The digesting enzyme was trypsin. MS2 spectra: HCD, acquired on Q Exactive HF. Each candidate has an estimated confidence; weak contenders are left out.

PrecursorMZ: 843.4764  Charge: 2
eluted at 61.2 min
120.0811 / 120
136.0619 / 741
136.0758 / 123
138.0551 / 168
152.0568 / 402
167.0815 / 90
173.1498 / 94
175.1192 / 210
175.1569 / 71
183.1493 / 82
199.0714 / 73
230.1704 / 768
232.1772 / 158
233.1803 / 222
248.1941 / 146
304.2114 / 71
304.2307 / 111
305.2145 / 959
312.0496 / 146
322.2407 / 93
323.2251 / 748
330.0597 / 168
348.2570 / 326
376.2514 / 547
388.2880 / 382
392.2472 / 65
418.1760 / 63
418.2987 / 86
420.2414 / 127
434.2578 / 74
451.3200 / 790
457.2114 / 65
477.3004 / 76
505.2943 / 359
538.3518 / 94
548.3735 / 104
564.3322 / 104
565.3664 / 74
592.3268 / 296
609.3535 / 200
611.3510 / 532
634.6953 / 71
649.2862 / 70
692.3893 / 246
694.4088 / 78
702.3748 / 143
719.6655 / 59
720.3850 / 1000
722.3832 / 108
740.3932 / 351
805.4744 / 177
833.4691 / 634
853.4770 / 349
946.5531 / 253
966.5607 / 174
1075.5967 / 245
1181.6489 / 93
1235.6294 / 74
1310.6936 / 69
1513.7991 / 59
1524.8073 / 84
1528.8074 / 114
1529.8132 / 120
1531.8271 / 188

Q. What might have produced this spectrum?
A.
1. [TMTpro]-AESQLLEC[Carbamidomethyl]K[TMTpro], very high

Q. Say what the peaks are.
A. y1 at 451.32; y2 at 611.35; y3 at 740.39; y4 at 853.48; y5 at 966.56; y7 at 1181.65; y8 at 1310.69; b1 at 376.25; b2 at 505.29; b3 at 592.33; b4 at 720.39; b5 at 833.47; b6 at 946.55; b7 at 1075.60; b8 at 1235.63; y3-H2O at 722.38; b4-H2O at 702.37; a1 at 348.26; a2 at 477.30; a3 at 564.33; a4 at 692.39; a5 at 805.47; tag ion at 305.21

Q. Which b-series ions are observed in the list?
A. b1, b2, b3, b4, b5, b6, b7 and b8.

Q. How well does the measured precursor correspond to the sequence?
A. Computed m/z 843.4730, giving +4.0 ppm error.

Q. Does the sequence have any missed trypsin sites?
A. There are none.